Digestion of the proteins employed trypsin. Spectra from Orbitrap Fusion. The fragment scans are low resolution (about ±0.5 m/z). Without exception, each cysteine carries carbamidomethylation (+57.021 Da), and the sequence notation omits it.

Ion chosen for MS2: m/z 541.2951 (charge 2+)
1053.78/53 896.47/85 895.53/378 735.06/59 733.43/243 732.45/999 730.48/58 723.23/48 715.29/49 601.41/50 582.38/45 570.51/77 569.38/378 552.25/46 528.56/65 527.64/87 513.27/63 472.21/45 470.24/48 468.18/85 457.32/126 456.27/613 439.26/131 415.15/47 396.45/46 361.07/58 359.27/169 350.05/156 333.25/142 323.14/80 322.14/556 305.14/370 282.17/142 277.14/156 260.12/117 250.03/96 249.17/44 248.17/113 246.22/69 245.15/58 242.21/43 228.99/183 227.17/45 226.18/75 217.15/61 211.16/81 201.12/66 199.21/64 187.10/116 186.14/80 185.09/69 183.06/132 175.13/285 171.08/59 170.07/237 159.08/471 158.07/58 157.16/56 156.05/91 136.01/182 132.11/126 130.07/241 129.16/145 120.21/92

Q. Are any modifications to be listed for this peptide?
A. No, nothing to report.

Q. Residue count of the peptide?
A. 8 residues.

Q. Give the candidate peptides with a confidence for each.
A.
- WYYLPIAR (prob. 0.99)

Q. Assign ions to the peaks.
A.
| m/z | ion |
|---|---|
| 136.01 | immonium Y |
| 158.07 | y1-17 |
| 175.13 | y1 |
| 228.99 | y4^2 or y2-17 |
| 246.22 | y2 |
| 322.14 | a2 |
| 350.05 | b2 |
| 359.27 | y3 |
| 439.26 | y4-17 |
| 456.27 | y4 |
| 457.32 | y4 iso1 |
| 513.27 | b3 |
| 569.38 | y5 |
| 570.51 | y5 iso1 |
| 723.23 | b5 |
| 732.45 | y6 |
| 733.43 | y6 iso1 |
| 895.53 | y7 |
| 896.47 | y7 iso1 |

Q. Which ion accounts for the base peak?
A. mz=732.45; ion=y6; description=the last 6 residues (YLPIAR), charge 1+

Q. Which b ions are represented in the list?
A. b2, b3 and b5.

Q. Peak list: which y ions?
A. y1, y2, y3, y4, y5, y6 and y7.